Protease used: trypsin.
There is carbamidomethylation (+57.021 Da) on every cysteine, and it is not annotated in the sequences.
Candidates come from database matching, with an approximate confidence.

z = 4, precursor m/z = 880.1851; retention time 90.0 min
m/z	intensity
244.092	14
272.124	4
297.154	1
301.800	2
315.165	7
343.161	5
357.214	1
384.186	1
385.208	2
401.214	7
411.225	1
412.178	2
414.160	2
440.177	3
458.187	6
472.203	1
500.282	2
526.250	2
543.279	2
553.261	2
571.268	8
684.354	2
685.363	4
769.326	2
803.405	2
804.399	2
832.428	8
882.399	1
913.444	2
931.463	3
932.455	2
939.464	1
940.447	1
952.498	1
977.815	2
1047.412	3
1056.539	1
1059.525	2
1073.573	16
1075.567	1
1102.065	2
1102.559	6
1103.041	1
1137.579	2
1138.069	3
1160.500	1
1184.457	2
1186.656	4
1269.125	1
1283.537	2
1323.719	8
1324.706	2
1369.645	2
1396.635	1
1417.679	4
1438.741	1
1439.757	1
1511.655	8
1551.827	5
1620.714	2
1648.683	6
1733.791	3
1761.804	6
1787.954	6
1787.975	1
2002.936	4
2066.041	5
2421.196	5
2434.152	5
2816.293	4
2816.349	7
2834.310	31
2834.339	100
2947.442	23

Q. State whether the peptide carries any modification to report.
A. No, none to report.

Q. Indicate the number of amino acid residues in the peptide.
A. 31 residues.

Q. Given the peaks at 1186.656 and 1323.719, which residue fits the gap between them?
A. Gap: 137.063 | Match: histidine (H) | Residue mass: 137.059

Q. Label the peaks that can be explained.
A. b3 244.092, int(GVD) 272.124, a4 315.165, b4 343.161, y3-NH3 384.186, int(GVDI) 385.208, y3 401.214, int(PSND) 414.160, b5-H2O 440.177, b5 458.187, y4 500.282, a6 543.279, b6-H2O 553.261, b6 571.268, b7 684.354, y6 685.363, y7 832.428, y9-NH3 1056.539, y9 1073.573, y18++ 1102.065, y19++ 1137.579, y10 1186.656, y11 1323.719, y24++ 1417.679, y12 1438.741, y12 M+1 1439.757, y13 1551.827, y15 1787.954, y17 2066.041, y20 2421.196, b25-NH3 2816.349, y24 2834.339

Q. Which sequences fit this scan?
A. DAGVDIIPSNDFAHYDHVLDHIQLFNAVPER, 0.99

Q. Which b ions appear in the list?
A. b3, b4, b5, b6 and b7.